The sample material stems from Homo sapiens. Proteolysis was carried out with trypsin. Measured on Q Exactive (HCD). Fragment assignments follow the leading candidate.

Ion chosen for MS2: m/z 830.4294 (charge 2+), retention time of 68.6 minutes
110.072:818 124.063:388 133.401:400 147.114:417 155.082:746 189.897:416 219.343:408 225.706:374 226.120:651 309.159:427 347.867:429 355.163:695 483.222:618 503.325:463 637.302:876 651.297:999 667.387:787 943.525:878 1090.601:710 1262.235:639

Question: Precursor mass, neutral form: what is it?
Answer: 1658.844 Da, i.e. (m/z − 1.00728) × 2.

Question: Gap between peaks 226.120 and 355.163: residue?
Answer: The distance between the peaks is 129.043, which fits the residue mass of glutamate (E), 129.043.

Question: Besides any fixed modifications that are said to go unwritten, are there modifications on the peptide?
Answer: No.

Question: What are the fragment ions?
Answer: 147.11 [y1 +K], 667.39 [y6], 943.53 [y8 +LY], 1090.60 [y9 +F], 155.08 [b2 +PG], 226.12 [b3 +A], 355.16 [b4 +E], 483.22 [b5 +Q], 651.30 [b12 2+], 110.07 [imm(H)]

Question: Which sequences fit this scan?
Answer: PGAEQSFLYGNHVLK (near certain, 99%)

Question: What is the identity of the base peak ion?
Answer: Ion b12 2+ is the peak at m/z 651.297: the first 12 residues (PGAEQSFLYGNH), charge 2+.

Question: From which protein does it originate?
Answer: 60S ribosome subunit biogenesis protein NIP7 homolog (NIP7, Q9Y221), residues 101 to 115.